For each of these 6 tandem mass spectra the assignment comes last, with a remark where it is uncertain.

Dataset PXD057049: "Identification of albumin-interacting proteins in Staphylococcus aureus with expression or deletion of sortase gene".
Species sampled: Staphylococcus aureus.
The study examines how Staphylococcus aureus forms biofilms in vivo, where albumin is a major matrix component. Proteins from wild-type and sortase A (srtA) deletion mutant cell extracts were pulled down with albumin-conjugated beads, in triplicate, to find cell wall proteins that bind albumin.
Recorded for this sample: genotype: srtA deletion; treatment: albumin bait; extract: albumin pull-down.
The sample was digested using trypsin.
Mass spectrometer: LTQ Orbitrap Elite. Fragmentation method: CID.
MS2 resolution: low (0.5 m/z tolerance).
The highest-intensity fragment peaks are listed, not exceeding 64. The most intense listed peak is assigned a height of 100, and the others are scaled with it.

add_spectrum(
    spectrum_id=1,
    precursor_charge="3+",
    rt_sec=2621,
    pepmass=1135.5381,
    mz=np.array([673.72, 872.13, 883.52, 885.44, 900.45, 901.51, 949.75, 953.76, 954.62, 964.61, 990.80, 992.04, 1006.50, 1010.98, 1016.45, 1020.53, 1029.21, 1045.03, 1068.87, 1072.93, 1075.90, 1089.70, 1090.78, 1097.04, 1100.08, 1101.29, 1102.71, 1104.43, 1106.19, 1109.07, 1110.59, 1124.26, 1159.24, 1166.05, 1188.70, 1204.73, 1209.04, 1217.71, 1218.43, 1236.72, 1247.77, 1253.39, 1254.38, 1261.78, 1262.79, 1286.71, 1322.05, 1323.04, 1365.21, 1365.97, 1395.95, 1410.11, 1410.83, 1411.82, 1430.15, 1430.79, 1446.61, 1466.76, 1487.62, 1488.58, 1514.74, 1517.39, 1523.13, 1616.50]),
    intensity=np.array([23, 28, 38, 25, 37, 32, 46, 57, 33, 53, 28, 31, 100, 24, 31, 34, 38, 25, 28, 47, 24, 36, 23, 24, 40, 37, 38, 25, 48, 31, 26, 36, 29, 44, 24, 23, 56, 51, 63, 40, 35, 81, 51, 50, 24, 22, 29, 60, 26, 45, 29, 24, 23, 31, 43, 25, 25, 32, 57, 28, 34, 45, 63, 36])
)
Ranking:
* TC[Carbamidomethyl]VADESHAGC[Carbamidomethyl]EKSLHTLFGDE[Methyl]LC[Carbamidomethyl]KVASLR, 50%
* TC[Carbamidomethyl]VADESHAGC[Carbamidomethyl]EKSLHTLFGD[Methyl]ELC[Carbamidomethyl]KVASLR, 25%
* TC[Carbamidomethyl]VADESHAGC[Carbamidomethyl]E[Methyl]KSLHTLFGDELC[Carbamidomethyl]KVASLR, 5%
Same sequence; the site is what is uncertain.
Neutral mass: 3403.592 Da
What each peak is (first sequence): 900.45 b8 | 953.76 y25(3+) | 992.04 y26(3+) | 1010.98 b27(3+) | 1045.03 y18(2+) | 1072.93 b19(2+) | 1089.70 y9 | 1090.78 y9 iso1 | 1109.07 y19(2+) | 1204.73 y10 | 1217.71 y21(2+) | 1253.39 y22(2+) | 1261.78 y11 | 1262.79 y11 iso1 | 1286.71 b23(2+) | 1322.05 y23(2+) | 1365.21 y24(2+) | 1430.15 y25(2+) | 1430.79 b25(2+) | 1487.62 y26(2+) | 1523.13 y27(2+)

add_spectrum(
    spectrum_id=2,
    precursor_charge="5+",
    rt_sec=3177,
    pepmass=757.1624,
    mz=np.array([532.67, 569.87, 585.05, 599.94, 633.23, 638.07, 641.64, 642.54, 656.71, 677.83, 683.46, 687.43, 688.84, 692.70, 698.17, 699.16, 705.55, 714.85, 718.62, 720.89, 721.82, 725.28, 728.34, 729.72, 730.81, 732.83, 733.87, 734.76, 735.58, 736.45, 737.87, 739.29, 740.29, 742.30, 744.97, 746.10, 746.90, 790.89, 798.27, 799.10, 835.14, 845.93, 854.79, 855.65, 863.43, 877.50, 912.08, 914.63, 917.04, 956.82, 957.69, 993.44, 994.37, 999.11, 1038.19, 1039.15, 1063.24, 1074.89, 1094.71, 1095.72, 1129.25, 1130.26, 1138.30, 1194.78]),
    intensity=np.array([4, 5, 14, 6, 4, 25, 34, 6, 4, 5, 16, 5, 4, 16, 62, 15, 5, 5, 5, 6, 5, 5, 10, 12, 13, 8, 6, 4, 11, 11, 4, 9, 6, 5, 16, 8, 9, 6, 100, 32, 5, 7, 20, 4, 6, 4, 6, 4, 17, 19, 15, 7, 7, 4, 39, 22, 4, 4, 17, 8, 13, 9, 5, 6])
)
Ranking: unassigned
Neutral mass: 3780.776 Da

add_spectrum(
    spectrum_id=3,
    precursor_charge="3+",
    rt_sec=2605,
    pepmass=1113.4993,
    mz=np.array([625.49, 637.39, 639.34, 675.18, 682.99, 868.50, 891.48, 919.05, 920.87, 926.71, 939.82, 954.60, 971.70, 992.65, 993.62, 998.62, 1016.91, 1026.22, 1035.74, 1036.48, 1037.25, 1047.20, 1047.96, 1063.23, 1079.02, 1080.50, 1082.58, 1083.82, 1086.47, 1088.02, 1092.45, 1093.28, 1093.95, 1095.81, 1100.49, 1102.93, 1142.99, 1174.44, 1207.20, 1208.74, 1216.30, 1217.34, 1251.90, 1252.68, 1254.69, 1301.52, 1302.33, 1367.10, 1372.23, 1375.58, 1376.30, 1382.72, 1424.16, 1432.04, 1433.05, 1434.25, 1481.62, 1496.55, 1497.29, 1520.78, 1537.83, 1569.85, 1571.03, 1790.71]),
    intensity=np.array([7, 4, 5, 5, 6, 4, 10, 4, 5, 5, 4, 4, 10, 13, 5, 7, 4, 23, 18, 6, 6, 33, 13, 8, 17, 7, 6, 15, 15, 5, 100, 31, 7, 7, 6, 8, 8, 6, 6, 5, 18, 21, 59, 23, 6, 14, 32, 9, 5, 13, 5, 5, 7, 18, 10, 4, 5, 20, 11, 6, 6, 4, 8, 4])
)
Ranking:
* TVM[Oxidation]ENFVAFVDKC[Carbamidomethyl]C[Carbamidomethyl]AADDKEAC[Carbamidomethyl]FAVE[Methyl]GPK, 65%
* TVM[Oxidation]ENFVAFVDKC[Carbamidomethyl]C[Carbamidomethyl]AADDKE[Methyl]AC[Carbamidomethyl]FAVEGPK, 5%
Same sequence; the site is what is uncertain.
Neutral mass: 3337.476 Da
What each peak is (first sequence): 625.49 y11(2+) | 682.99 y12(2+) | 891.48 y16(2+) or b8-17 | 971.70 y17(2+) | 992.65 y9 | 993.62 y9 iso1 | 1035.74 y18(2+) | 1036.48 b18-18(2+) | 1047.20 y27(3+) | 1100.49 b19-18(2+) | 1216.30 y21(2+) | 1251.90 y22(2+) | 1301.52 y23(2+) | 1432.04 y25(2+) | 1496.55 y26(2+) | 1569.85 y27(2+)

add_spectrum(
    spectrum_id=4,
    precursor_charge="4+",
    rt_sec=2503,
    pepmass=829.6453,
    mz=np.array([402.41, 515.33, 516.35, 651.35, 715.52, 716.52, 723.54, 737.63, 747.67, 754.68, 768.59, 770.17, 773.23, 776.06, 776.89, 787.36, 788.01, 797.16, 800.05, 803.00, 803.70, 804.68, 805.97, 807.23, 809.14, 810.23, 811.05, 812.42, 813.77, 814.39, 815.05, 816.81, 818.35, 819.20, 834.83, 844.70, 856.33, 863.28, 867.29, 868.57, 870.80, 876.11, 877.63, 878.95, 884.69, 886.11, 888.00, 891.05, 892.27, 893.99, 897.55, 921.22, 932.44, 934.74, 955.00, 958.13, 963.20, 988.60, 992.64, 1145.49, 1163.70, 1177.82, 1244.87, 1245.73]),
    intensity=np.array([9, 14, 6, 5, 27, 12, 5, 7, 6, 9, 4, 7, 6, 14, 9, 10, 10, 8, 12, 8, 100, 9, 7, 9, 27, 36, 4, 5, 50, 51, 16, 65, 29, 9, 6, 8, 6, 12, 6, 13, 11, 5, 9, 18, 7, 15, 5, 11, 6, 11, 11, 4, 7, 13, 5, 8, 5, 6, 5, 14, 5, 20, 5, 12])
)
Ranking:
* VGTRC[Propionamide]C[Carbamidomethyl]TKPESERM[Oxidation]PC[Carbamidomethyl]TEDYLSLILNR, 25%
Neutral mass: 3314.552 Da
What each peak is: 402.41 y3 | 515.33 y4 | 516.35 y4 iso1 | 715.52 y6 | 716.52 y6 iso1 | 776.06 b19(3+) | 870.80 y14(2+) | 934.74 b23(3+)

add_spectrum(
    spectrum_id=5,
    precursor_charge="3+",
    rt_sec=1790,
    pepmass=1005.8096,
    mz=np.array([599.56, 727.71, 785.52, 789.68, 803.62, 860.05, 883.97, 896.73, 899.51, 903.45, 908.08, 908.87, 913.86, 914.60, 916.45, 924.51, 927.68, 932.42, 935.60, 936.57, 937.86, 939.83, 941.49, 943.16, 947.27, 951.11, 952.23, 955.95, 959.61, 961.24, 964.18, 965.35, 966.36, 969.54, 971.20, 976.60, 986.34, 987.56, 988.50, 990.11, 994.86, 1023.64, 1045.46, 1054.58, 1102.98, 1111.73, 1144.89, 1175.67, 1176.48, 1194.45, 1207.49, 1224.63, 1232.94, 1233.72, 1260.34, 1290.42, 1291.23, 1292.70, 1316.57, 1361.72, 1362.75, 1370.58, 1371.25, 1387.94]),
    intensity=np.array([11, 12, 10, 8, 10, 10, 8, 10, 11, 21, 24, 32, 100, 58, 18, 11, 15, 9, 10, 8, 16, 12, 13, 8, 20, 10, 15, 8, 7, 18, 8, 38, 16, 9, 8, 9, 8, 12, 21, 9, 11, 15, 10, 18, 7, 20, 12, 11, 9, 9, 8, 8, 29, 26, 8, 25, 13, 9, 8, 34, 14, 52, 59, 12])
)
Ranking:
* YIC[Carbamidomethyl]DNQDTISSKLK[Carboxymethyl]EC[Carbamidomethyl]C[Carbamidomethyl]DKPLLEK, 35%
* YIC[Carbamidomethyl]DNQDTISSK[Carboxymethyl]LKEC[Carbamidomethyl]C[Carbamidomethyl]DKPLLEK, 35%
* YIC[Carbamidomethyl]DNQDTISSKLKEC[Carbamidomethyl]C[Carbamidomethyl]DK[Carboxymethyl]PLLEK, 5%
Same sequence; the site is what is uncertain.
Neutral mass: 3014.407 Da
What each peak is (first sequence): 599.56 y5 | 860.05 y13(2+) | 903.45 y14(2+) | 913.86 y22(3+) | 927.68 b15(2+) | 947.27 y15(2+) | 1111.73 y18(2+) | 1144.89 b18(2+) | 1175.67 y19(2+) | 1232.94 y20(2+) | 1290.42 y21(2+) | 1370.58 b22(2+) or y22(2+)

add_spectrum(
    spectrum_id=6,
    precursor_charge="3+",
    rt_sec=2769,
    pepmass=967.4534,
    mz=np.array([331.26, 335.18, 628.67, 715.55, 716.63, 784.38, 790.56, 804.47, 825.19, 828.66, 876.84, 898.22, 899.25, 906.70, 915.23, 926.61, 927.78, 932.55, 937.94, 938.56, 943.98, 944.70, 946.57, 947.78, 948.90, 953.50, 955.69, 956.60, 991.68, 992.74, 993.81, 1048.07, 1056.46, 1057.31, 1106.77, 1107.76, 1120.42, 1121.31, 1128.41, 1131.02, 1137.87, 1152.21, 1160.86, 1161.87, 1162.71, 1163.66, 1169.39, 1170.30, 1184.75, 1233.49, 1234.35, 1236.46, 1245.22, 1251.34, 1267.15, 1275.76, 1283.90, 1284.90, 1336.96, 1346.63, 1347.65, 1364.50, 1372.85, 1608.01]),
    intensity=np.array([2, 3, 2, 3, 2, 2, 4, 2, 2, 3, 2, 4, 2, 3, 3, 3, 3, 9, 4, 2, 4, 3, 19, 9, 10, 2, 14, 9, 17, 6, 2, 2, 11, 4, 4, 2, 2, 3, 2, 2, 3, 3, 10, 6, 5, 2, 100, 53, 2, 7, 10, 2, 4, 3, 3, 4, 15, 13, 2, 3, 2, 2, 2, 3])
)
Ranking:
* C[Carbamidomethyl]C[Carbamidomethyl]TK[Methyl]PESERMPC[Carbamidomethyl]TE[Methyl]DYLSLILNR, 70%
Neutral mass: 2899.338 Da
What each peak is: 628.67 y5 | 715.55 y6 | 790.56 b6 | 828.66 y7 | 898.22 b14(2+) | 946.57 b15-18(2+) | 955.69 b15(2+) | 991.68 y8 | 992.74 y8 iso1 | 1056.46 y17(2+) | 1106.77 y9 | 1107.76 y9 iso1 | 1169.39 y19(2+) | 1275.76 b10-18 | 1608.01 y13